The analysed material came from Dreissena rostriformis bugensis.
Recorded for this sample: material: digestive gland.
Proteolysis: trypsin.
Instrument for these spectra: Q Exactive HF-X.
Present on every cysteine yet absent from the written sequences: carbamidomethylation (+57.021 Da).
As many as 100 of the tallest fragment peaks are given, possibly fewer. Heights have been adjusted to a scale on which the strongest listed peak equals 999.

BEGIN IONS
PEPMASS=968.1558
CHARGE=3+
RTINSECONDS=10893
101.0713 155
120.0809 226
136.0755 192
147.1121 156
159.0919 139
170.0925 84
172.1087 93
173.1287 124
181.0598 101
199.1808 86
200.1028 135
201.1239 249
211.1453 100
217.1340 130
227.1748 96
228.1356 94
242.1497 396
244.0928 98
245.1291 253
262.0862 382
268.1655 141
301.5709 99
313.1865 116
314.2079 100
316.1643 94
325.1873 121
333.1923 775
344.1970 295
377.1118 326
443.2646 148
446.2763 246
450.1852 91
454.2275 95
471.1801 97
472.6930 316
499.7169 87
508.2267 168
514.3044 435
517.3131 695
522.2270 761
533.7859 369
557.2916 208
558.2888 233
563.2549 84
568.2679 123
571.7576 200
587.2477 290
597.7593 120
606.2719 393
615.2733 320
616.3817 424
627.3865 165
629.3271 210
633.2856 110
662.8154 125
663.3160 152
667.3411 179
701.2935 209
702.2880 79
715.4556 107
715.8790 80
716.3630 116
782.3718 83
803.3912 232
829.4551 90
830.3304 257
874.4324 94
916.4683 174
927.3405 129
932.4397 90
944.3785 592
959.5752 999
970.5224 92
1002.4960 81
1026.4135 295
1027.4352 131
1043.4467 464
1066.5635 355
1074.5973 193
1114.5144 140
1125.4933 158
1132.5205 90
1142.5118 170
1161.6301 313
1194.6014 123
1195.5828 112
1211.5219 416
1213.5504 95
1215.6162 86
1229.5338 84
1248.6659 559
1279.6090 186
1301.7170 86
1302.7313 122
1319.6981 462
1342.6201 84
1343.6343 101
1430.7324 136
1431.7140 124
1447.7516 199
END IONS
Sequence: NM(ox)DPLNENVVSLLQASSDPFVVAIWK
Confidence in the match: 99%
PTMs: oxidation on M2
Explained intensity: 65%
Bonds covered: 22 of 25
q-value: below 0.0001
Source protein: Myosin motor domain-containing protein (DPMN_026642, A0A9D4RDQ0)
Residues: 492-517
Neutral mass: 2901.446 Da
Order not fixed by the main ion series: N1-M2, P4-L5, P19-F20
Peak annotations: 147.11 is y1 | 333.19 is y2 | 446.28 is y3 | 517.31 is y4 | 616.38 is y5 | 715.46 is y6 | 959.58 is y8 | 1074.60 is y9 | 1161.63 is y10 | 1248.67 is y11 | 1319.70 is y12 | 1447.75 is y13 | 262.09 is b2 | 377.11 is b3 | 587.25 is b5 | 701.29 is b6 | 830.33 is b7 | 944.38 is b8 | 1043.45 is b9 | 1142.51 is b10 | 1229.53 is b11 | 1342.62 is b12 | 316.16 is y2-NH3 | 1430.73 is y13-NH3 | 715.88 is y13-NH3²⁺ | 927.34 is b8-NH3 | 1026.41 is b9-NH3 | 1125.49 is b10-NH3 | 1211.52 is b11-H2O | 1114.51 is a10 | 172.11 is QA-CO internal | 173.13 is SL-CO internal | 199.18 is LL-CO internal | 200.10 is QA internal | 201.12 is SL internal | 211.15 is PL internal | 217.13 is PF-CO internal | 227.17 is LL internal | 228.14 is LN internal | 242.15 is LQ internal | 244.09 is NE internal | 245.13 is PF internal | 313.19 is NVV internal | 314.21 is SLL internal | 325.19 is PLN internal | 344.20 is PFV internal | 443.26 is PFVV internal | 454.23 is PLNE internal | 514.30 is PFVVA internal | 627.39 is PFVVAI internal | 667.34 is PLNENV internal | 101.07 is immonium Q | 120.08 is immonium F | 159.09 is immonium W | 1343.63 is b12 M+1